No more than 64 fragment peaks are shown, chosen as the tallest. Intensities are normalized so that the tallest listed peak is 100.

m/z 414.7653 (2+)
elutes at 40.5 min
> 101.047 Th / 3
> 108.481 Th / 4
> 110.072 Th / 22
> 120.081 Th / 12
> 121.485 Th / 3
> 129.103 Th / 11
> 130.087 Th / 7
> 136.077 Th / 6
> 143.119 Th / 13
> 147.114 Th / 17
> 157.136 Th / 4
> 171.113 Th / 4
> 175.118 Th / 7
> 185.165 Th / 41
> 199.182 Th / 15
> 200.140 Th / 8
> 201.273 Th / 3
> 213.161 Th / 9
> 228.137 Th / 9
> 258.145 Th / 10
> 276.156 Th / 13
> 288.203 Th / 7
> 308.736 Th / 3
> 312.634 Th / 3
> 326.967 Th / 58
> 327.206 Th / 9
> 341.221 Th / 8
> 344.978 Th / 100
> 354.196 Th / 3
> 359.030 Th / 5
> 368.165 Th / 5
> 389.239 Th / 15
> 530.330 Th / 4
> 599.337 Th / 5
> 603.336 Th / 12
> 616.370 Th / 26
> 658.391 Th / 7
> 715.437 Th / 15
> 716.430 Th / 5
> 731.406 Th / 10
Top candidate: LVNLLEK
Match confidence: 0.99
PTMs: none
Bond coverage: 6 of 6
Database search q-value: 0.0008
Precursor neutral mass: 827.516 Da
Annotation: 185.165 [a2], 616.370 [y5], 147.114 [y1], 389.239 [y3], 715.437 [y6], 276.156 [y2], 129.103 [y1-H2O], 258.145 [y2-H2O], 213.161 [b2], 327.206 [b3], 341.221 [int(NLL)], 130.087 [y1-NH3], 599.337 [y5-NH3]

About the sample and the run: The sample was obtained from Saccharomyces cerevisiae. The sample: material: mitochondria; genotype: wild type; method: Orbitrap Exploris 480, DDA positive mode. The digest was prepared with trypsin. Tandem mass spectra were obtained by HCD.